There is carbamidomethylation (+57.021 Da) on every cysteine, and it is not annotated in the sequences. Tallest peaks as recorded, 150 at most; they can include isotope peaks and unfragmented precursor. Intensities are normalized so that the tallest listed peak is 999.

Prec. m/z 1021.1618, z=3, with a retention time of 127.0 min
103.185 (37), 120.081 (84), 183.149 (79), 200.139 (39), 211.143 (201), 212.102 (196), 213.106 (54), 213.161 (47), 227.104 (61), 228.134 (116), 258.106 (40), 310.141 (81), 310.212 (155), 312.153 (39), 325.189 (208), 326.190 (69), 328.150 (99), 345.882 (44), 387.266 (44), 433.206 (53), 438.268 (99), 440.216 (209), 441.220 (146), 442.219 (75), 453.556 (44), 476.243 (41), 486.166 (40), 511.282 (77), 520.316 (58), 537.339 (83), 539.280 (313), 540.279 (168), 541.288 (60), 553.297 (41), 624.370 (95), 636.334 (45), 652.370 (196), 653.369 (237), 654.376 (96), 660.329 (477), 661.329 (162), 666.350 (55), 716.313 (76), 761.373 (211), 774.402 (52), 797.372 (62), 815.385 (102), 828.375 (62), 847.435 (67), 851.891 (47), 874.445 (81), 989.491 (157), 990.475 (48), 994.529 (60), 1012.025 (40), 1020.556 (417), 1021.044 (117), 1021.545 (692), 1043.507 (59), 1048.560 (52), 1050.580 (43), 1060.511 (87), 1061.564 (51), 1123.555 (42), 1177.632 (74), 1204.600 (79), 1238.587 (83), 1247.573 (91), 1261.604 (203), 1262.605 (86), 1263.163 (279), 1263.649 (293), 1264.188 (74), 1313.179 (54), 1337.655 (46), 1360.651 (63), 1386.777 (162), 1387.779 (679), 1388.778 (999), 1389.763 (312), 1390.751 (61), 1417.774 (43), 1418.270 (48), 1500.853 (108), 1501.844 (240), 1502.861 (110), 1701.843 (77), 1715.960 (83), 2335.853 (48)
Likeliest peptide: ASEDALEVIN(deam)GFLPETLGGSADLTPSNNTK
Assignment confidence: probable, 85%
Molecular formula: C131H209N33O51 | Theoretical neutral mass: 3060.4775 Da | Intensity explained: 21% | Cleavages seen: 12 of 29 | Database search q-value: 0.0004 | Observed mass: 3060.464 Da | Residues whose order the peaks leave open: A1-E7, I9-N10, G11-F12, P14-L17, G19-S20, D22-L23, P25-S26, N27-K30
What each peak is: imm F at 120.081 | int LGG at 228.134 | int PET-H2O at 310.141 | int PET at 328.150 | int IN(deam)GF at 433.206 | y4 at 476.243 | y6 at 660.329 | y6 13C at 661.329 | b7 at 716.313 | y7 at 761.373 | b8-H2O at 797.372 | b8 at 815.385 | y9 at 989.491 | b10 at 1043.507 | y10 at 1060.511 | y12 at 1204.600 | b12 at 1247.573 | y13 at 1261.604 | y13 13C at 1262.605 | b13 at 1360.651 | y17 at 1701.843

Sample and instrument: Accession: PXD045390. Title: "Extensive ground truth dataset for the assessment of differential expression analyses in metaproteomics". The peptides result from digestion with trypsin. Precursors were fragmented using HCD; instrument: Orbitrap Exploris 480.